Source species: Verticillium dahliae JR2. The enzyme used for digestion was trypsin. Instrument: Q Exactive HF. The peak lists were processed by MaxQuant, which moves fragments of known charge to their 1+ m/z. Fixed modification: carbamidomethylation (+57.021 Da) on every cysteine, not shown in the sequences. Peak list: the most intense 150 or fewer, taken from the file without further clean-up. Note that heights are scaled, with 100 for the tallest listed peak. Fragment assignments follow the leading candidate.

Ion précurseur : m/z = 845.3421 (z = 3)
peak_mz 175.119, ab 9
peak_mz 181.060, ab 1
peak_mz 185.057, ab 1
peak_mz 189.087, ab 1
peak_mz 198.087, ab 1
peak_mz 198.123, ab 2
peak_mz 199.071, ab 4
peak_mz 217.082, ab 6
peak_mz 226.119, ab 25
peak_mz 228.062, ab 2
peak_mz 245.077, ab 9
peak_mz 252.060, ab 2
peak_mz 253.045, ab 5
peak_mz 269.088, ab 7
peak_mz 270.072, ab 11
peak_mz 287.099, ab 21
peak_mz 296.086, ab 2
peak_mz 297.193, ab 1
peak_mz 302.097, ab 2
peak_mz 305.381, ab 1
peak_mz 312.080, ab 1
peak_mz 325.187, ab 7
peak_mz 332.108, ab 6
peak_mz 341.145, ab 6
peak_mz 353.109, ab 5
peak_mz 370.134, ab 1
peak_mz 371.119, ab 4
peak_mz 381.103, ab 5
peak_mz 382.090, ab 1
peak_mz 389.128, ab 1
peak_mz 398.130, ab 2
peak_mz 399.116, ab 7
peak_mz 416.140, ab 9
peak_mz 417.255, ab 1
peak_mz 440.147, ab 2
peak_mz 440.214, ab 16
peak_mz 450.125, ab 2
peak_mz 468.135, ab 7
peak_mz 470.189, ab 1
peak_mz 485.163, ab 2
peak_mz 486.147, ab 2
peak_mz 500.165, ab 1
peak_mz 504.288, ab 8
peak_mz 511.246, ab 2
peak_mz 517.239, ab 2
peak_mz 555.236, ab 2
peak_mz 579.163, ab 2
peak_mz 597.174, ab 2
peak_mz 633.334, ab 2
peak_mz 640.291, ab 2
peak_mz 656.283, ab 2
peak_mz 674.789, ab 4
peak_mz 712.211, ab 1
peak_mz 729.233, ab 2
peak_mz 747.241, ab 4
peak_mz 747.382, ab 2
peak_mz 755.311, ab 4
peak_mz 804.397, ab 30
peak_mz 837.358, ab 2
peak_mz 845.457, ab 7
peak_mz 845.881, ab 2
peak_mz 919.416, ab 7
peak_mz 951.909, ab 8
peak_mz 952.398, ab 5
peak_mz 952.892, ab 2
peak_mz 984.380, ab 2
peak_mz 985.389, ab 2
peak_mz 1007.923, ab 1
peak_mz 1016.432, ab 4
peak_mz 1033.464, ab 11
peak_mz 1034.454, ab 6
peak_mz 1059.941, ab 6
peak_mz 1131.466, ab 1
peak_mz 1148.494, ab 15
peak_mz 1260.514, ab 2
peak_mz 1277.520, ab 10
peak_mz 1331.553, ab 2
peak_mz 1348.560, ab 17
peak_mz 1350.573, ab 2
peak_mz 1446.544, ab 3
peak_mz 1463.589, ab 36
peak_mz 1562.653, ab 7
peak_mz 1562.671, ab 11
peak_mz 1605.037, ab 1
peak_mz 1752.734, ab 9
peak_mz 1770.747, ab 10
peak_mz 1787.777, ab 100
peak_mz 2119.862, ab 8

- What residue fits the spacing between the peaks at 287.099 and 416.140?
  The step is 129.041; glutamate (E) has residue mass 129.043 and matches it.

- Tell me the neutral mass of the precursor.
  With 1.00728 as the proton mass, (m/z − 1.00728) × 3 = 2533.004 Da.

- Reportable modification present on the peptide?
  The answer is no.

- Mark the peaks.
  y1 +R = 175.119, y3 +NK = 417.255, y4 +S = 504.288, y5 +E = 633.334, y6 +N = 747.382, y7 +G = 804.397, y8 +D = 919.416, y9 +N = 1033.464, y9^2 = 517.239, y10 +D = 1148.494, y11 +E = 1277.520, y12 +A = 1348.560, y12^2 = 674.789, y13 +D = 1463.589, y14 +V = 1562.671, y16 +PQ = 1787.777, y17^2 +D = 951.909, y18^2 +E = 1016.432, y19^2 +S = 1059.941, b3 +NGD = 287.099, b4 +E = 416.140, b7 +SED = 747.241, y10-17 = 1131.466, y11-17 = 1260.514, y12-17 = 1331.553, y15-17^2 = 837.358, y16-17 = 1770.747, y18-17^2 = 1007.923, b3-18 = 269.088, b3-17 = 270.072, b4-18 = 398.130, b4-17 = 399.116, b5-18 = 485.163, b5-17 = 486.147, b7-18 = 729.233, internal ES-28 = 189.087, internal PQ-28 = 198.123, internal ES-18 = 199.071, internal ES = 217.082, internal PQ = 226.119, internal DE = 245.077, internal GDE = 302.097, internal PQV = 325.187, internal DES = 332.108, internal DPQ = 341.145, internal GDES = 389.128, internal DPQV = 440.214, internal EDPQ = 470.189, internal PQVDA = 511.246, internal PQVDAE = 640.291

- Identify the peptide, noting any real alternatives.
    NGDESEDPQVDAEDNDGNESNKR	0.99

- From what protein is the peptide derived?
  ATP-dependent RNA helicase DOB1 (BJF96_g3877, A0AA44WN79), residues 71 to 93 (not unique: other genes encoding it, 1).